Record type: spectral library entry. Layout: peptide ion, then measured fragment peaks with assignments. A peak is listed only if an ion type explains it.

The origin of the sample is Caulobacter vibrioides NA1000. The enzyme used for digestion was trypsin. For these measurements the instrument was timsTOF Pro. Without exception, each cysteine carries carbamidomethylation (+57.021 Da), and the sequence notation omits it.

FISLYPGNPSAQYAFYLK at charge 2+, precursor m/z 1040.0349
	1455.721=100 [y13]
	624.340=52 [b5]
	1618.793=42 [y14]
	596.341=40 [a5]
	1187.606=38 [y10]
	330.178=30 [b3-H2O]
	348.190=28 [b3]
	443.268=22 [b4-H2O]
	606.328=17 [b5-H2O]
	461.276=17 [b4]
	892.454=13 [b8]
	641.366=12 [y5]
	269.123=11 [internal PGN]
	570.327=11 [y4]
	364.188=11 [internal SLY]
	864.456=9 [a8]
	423.256=9 [y3]
	433.280=8 [a4]
	261.159=7 [b2]
	721.380=6 [b6]
	1031.034=6 [precursor-H2O^2+]
	932.493=6 [y7]
	800.903=6 [y14-H2O^2+]
	477.271=5 [internal ISLY]
	346.176=4 [internal SLY-H2O]
	875.422=4 [b8-NH3]
	1301.654=4 [y11]
Confidence: 99%

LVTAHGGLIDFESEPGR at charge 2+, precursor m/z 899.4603
	1797.911=100 [precursor]
	522.304=5 [b5]
	793.383=3 [y15^2+]
	936.406=3 [y8]
	494.308=3 [a5]
	1413.680=3 [y13]
	1276.619=3 [y12]
	329.192=3 [y3]
	821.378=2 [y7]
	977.539=2 [b10]
	545.269=2 [y5]
	314.207=2 [b3]
	579.324=1 [b6]
	636.340=1 [b7]
	674.312=1 [y6]
Confidence: 99%

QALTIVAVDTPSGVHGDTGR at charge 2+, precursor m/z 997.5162
	1994.032=100 [precursor]
	679.409=7 [b7-H2O]
	982.472=6 [y10]
	1298.617=5 [y13 isotope]
	642.294=4 [y6]
	1297.620=4 [y13]
	1368.663=4 [y14]
	1012.565=3 [b10]
	414.237=3 [b4]
	505.235=3 [y5]
	1083.515=3 [y11]
	527.314=3 [b5]
	965.430=2 [y10-NH3]
	313.183=2 [b3]
	396.221=2 [b4-H2O]
	509.305=2 [b5-H2O]
	397.211=2 [b4-NH3]
	697.424=2 [b7]
	430.200=2 [y4-H2O]
	741.354=1 [y7]
Confidence: 99%

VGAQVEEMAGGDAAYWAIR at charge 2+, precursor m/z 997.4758
	1993.942=100 [precursor]
	584.298=12 [b6]
	1150.562=10 [y11]
	1079.531=10 [y10]
	713.343=9 [b7]
	356.192=8 [b4]
	455.261=8 [b5]
	708.383=6 [y5]
	779.423=5 [y6]
	359.238=5 [y3]
	915.422=4 [b9]
	1281.604=4 [y12]
	427.267=4 [a5]
	897.409=3 [b9-H2O]
	1766.804=3 [y16]
	545.319=3 [y4]
	844.387=2 [b8]
	1022.512=2 [y9]
	988.976=2 [precursor-NH3^2+]
	1410.641=2 [y13]
	1286.550=2 [b14]
	826.362=1 [b8-H2O]
	339.171=1 [b4-NH3]
	540.267=1 [y10^2+]
	972.456=1 [b10]
	486.215=1 [internal QVEE]
	299.171=1 [internal AQV]
	288.200=1 [y2]
	1539.701=1 [y14]
Confidence: 99%